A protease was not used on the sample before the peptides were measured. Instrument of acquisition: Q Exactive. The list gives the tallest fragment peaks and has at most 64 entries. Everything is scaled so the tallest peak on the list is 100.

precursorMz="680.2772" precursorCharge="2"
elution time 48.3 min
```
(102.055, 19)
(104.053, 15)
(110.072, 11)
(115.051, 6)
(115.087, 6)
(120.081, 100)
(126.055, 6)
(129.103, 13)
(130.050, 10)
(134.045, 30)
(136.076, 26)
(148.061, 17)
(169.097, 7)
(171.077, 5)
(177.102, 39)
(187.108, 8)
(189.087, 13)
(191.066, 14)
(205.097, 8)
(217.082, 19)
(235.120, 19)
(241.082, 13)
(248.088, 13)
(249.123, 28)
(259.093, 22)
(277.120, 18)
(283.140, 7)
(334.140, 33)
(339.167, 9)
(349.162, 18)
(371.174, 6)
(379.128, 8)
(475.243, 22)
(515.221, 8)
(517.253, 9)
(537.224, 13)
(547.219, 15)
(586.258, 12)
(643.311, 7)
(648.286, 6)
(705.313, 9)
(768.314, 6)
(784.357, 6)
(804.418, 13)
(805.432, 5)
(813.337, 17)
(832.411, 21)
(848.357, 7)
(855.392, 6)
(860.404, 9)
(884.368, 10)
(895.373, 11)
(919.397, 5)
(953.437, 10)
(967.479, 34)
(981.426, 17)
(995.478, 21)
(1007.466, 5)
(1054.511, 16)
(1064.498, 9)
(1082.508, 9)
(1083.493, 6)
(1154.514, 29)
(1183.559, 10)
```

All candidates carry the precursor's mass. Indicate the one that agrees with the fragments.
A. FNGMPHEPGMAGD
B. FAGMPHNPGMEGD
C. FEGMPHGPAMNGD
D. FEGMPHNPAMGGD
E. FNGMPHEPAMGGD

D
The matched b and y ions number 4 for A, 2 for B, 5 for C, 10 for D and 7 for E.

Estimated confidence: 0.99
Matched peaks: 102.055 = imm E | 104.053 = imm M | 110.072 = imm H | 120.081 = imm F | 134.045 = y1 | 191.066 = y2 | 248.088 = y3 | 249.123 = a2 | 277.120 = b2 | 283.140 = int. NPA | 334.140 = b3 | 349.162 = int. PHN | 379.128 = y4 | 517.253 = int. PHNPA | 547.219 = y6 | 813.337 = b7 | 895.373 = y9 | 953.437 = a9 | 981.426 = b9